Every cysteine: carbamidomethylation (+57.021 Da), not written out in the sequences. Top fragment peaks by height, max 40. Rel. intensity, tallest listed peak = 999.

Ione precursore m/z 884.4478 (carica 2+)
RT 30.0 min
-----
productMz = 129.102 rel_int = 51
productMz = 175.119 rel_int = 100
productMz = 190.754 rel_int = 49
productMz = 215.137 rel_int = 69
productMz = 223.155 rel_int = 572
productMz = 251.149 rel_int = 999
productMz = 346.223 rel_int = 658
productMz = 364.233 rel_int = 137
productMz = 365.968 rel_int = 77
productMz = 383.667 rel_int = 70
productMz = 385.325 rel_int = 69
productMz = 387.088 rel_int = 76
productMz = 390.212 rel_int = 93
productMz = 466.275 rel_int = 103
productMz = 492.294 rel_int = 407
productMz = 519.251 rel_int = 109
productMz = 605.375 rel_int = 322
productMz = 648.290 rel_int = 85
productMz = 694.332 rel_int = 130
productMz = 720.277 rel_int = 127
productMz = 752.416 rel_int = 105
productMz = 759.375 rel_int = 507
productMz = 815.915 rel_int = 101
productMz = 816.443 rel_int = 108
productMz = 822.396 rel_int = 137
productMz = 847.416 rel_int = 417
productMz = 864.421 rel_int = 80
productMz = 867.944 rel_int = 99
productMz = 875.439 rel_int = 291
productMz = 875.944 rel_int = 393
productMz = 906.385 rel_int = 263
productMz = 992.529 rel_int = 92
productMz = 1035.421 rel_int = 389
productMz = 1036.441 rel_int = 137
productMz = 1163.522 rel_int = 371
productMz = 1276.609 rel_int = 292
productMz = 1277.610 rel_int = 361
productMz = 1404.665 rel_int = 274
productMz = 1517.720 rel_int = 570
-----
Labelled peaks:
  175.119 y(1)
  223.155 a(2)
  251.149 b(2)
  346.223 b(3)-H2O
  364.233 b(3)
  390.212 y(3)
  492.294 b(4)
  519.251 y(4)
  605.375 b(5)
  648.290 y(5)
  694.332 y(11)-NH3²⁺
  759.375 y(12)²⁺
  815.915 y(13)²⁺
  875.439 precursor-H2O²⁺
  875.944 precursor-NH3²⁺
  906.385 y(7)
  1035.421 y(8)
  1163.522 y(9)
  1276.609 y(10)
  1277.610 y(10) isotope
  1404.665 y(11)
  1517.720 y(12)
Leading candidate: HLLQLKEEEEETNR [99%]
Molecular formula: C74H122N22O28
Error: +0.7 ppm
Share of listed intensity explained: 80%
From protein: Kinesin-like protein KIF20B (KIF20B, Q96Q89)
Organism: Homo sapiens
Measured neutral mass: 1766.881 Da
Order taken from the database: T12-N13

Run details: Material from Homo sapiens was analysed. Cleavage enzyme: trypsin. Fragmentation technique: HCD.